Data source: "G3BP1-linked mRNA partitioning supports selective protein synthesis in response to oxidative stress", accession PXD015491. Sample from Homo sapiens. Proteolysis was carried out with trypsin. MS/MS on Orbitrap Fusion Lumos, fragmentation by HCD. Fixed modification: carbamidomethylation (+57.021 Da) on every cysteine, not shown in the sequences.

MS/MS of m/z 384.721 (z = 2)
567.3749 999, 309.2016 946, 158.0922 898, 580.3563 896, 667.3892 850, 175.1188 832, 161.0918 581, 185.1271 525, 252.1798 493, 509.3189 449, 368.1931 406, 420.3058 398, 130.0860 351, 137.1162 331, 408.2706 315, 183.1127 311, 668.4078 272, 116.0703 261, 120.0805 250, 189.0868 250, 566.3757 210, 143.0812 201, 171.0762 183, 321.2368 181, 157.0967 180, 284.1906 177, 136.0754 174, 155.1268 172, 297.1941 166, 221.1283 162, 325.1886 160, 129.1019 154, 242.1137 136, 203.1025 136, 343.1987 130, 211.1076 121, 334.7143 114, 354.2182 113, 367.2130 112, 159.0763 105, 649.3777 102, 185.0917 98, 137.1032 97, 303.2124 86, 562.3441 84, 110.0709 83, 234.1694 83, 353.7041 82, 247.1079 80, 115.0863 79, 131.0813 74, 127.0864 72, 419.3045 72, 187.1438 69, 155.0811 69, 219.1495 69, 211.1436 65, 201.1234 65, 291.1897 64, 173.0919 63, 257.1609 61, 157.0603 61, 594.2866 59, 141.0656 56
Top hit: TSATVGPK[Label:13C(6)15N(2)]
Probability: 99%
Modified residues: a heavy SILAC label on K8; Elemental formula: C26[13C]6H57N7[15N]2O12; Monoisotopic mass: 767.4269 Da; Share of listed intensity explained: 39%; Backbone bonds with an ion: 7 of 7; Source protein: Histone H2AX (H2AX, P16104); Location: 121-128; Protein's organism: Homo sapiens; Measured neutral mass: 767.427 Da
Marked peaks:
y3	309.2016
y6	580.3563
y7	667.3892
a2	161.0918
y2	252.1798
y5	509.3189
y1-H2O	137.1162
y4	408.2706
b2	189.0868
b2-H2O	171.0762
y1	155.1268
y7-H2O++	325.1886
b3-H2O	242.1137
y7-H2O	649.3777
y6-H2O	562.3441
y2-H2O	234.1694
y3-H2O	291.1897